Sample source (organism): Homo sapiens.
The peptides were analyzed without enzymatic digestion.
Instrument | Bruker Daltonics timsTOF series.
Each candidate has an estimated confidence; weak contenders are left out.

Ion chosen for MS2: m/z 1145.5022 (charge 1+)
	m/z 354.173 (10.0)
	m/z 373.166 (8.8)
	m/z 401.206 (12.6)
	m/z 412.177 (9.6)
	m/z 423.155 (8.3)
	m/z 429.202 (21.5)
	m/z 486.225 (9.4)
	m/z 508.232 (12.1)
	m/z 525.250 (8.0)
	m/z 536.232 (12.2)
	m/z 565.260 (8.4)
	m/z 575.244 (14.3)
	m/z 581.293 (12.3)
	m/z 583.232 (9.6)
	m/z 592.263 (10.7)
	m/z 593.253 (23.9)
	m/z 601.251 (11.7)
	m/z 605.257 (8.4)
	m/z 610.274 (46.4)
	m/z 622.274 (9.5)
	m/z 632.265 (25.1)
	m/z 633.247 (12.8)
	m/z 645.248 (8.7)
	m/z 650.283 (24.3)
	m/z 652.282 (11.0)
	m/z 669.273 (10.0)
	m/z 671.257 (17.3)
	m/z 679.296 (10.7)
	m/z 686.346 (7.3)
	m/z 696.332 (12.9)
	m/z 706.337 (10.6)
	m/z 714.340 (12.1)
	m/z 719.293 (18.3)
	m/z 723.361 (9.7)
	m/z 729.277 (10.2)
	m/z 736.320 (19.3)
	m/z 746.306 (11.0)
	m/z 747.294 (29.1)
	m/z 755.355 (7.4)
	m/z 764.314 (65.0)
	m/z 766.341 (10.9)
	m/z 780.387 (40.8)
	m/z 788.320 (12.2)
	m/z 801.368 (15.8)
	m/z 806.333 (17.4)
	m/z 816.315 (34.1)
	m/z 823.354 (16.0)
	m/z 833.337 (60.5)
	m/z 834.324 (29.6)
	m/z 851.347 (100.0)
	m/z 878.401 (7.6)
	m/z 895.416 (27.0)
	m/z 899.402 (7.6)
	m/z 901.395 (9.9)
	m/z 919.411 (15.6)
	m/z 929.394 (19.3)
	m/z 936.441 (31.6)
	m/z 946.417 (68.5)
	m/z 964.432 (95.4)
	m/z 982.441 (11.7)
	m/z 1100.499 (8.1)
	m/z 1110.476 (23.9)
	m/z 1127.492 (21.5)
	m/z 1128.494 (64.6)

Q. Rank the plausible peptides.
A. YSDGLGGNSLY
Confidence: 0.99

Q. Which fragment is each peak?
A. b9 851.347 | b10 964.432 | b10-H2O 946.417 | b8 764.314 | p-NH3 1128.494 | b9-H2O 833.337 | y6 610.274 | y8 780.387 | a10 936.441 | b9-NH3 834.324 | b8-NH3 747.294 | y9 895.416 | b7-H2O 632.265 | b7 650.283 | b6 593.253 | p-H2O 1127.492 | a8 736.320 | a9 823.354 | b6-H2O 575.244 | b5 536.232 | a5 508.232 | y10 982.441 | b8-H2O 746.306 | y6-H2O 592.263 | y7-NH3 706.337 | y7 723.361 | a7 622.274 | internal SDGL 373.166 | a6 565.260 | b4 423.155